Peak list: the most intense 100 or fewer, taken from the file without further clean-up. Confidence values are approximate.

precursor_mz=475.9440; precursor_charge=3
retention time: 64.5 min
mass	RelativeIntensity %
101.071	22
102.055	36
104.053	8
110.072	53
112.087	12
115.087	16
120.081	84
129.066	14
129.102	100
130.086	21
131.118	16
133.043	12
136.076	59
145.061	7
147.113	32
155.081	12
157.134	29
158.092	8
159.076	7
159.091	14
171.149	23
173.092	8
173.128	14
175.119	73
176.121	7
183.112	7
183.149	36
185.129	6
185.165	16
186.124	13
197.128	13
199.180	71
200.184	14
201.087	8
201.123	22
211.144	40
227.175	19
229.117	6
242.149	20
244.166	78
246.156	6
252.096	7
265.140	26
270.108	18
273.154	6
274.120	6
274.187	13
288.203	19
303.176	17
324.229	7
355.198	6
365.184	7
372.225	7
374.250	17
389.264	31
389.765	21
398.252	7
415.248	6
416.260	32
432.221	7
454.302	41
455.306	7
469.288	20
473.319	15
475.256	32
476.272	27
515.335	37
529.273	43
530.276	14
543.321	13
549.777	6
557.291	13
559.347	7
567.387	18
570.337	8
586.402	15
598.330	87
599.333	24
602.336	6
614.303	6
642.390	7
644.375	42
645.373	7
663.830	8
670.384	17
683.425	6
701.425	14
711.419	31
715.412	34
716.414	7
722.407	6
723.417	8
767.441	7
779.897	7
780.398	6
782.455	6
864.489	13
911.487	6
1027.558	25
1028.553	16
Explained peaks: y1 at 175.119, y2 at 303.176, y3 at 416.260, y4 at 515.335, y5 at 644.375, y6 at 715.412, b4 at 398.252, b5 at 469.288, b6 at 598.330, b7 at 711.419, b8 at 782.455, b9 at 911.487, y1-NH3 at 158.092, a6 at 570.337, a7 at 683.425, internal AVA at 242.149, imm. Q at 101.071, imm. E at 102.055, imm. R-NH3 at 112.087, y1 13C at 176.121, b6 13C at 599.333, y5 13C at 645.373, y6 13C at 716.414
Rank 1: RAVAAELAEVLQR
Certainty: high, 99%
Competing matches: -
Chemical formula: C61H108N20O19 | Share of listed intensity explained: 27% | Cleavages seen: 9 of 12 | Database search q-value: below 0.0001 | Source protein: Phosphoenolpyruvate carboxylase (ppc, Q1D3N4)

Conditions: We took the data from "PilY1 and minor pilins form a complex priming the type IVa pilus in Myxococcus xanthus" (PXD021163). The specimen is from Myxococcus xanthus DK 1622. The sample: strain: DK1622 derivative. The protein sample was treated with trypsin for digestion. The data come from Q Exactive.